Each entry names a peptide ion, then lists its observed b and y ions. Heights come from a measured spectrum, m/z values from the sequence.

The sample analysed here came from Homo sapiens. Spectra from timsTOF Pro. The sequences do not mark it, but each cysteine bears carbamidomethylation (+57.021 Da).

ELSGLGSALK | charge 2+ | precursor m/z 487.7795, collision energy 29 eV
243.13 / 21 b2
260.20 / 19 y2
330.17 / 7 b3
331.23 / 34 y3
418.27 / 12 y4
475.29 / 57 y5
588.37 / 13 y6
645.39 / 37 y7
732.43 / 100 y8
845.51 / 12 y9

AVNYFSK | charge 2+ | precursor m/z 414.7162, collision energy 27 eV
234.14 / 31 y2
285.16 / 38 b3
381.21 / 49 y3
544.28 / 65 y4
658.32 / 100 y5
757.39 / 23 y6

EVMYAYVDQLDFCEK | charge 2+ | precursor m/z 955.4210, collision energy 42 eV
594.26 / 67 b5
698.28 / 71 y5
757.32 / 72 b6
811.37 / 100 y6
939.42 / 53 y7
971.42 / 64 b8
1054.45 / 81 y8
1153.52 / 31 y9
1387.62 / 95 y11

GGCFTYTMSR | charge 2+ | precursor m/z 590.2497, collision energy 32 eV
275.08 / 35 b3
393.19 / 61 y3
494.24 / 100 y4
657.30 / 63 y5
758.35 / 72 y6
905.42 / 19 y7
1065.45 / 23 y8

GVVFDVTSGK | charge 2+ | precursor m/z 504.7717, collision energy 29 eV
204.13 / 42 y2
392.21 / 72 y4
491.28 / 24 y5
606.31 / 23 y6
753.38 / 62 y7
852.45 / 100 y8
862.43 / 15 b9

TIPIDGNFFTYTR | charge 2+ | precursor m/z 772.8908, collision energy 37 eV
215.14 / 9 b2
276.17 / 11 y2
312.19 / 6 b3
425.28 / 5 b4
439.23 / 9 y3
540.28 / 22 y4
540.30 / 1 b5
597.32 / 7 b6
687.35 / 46 y5
711.37 / 3 b7
834.41 / 32 y6
858.44 / 5 b8
948.46 / 21 y7
1005.48 / 51 y8
1005.50 / 9 b9
1120.51 / 100 y9
1233.59 / 20 y10
1330.64 / 33 y11

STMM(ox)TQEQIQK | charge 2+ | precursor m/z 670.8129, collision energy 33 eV
388.26 / 53 y3
516.31 / 67 y4
773.42 / 81 y6
874.46 / 100 y7
1021.50 / 54 y8

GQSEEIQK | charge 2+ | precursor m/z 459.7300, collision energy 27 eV
275.17 / 100 y2
388.26 / 26 y3
517.30 / 37 y4
646.34 / 41 y5
733.37 / 21 y6

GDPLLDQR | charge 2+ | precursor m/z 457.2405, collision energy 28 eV
303.18 / 77 y2
418.20 / 83 y3
531.29 / 85 y4
644.37 / 100 y5
741.43 / 27 y6

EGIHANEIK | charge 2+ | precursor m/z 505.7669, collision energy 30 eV
260.20 / 53 y2
503.28 / 68 y4
508.25 / 100 b5
574.32 / 75 y5
622.29 / 47 b6
711.38 / 84 y6
751.34 / 98 b7

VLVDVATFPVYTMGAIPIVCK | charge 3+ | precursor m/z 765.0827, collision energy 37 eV
307.14 / 96 y2
406.21 / 43 y3
597.36 / 16 b6
616.35 / 25 y5
724.89 / 100 y13^2+
729.43 / 58 y6
845.48 / 49 b8

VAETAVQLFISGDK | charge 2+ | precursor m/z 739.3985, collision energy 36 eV
300.16 / 72 b3
401.20 / 25 b4
406.19 / 64 y4
472.24 / 56 b5
519.28 / 52 y5
571.31 / 100 b6
666.35 / 42 y6
699.37 / 62 b7
779.43 / 19 y7
907.49 / 75 y8
1006.56 / 48 y9
1072.60 / 17 b10
1077.59 / 48 y10
1307.68 / 40 y12
1378.72 / 57 y13

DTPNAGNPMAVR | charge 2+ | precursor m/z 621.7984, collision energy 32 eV
345.22 / 100 y3
476.26 / 50 y4
499.21 / 74 b5
573.32 / 40 y5
687.36 / 65 y6
744.38 / 73 y7
815.42 / 63 y8
929.46 / 36 y9
1026.51 / 58 y10

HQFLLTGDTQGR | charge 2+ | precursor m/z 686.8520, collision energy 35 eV
266.12 / 32 b2
413.19 / 40 b3
461.25 / 29 y4
526.28 / 35 b4
576.27 / 37 y5
633.30 / 8 y6
639.36 / 56 b5
734.34 / 100 y7
740.41 / 14 b6
797.43 / 15 b7
847.43 / 90 y8
912.46 / 19 b8
960.51 / 12 y9
1013.51 / 15 b9
1107.58 / 89 y10
1198.59 / 19 b11
1235.64 / 32 y11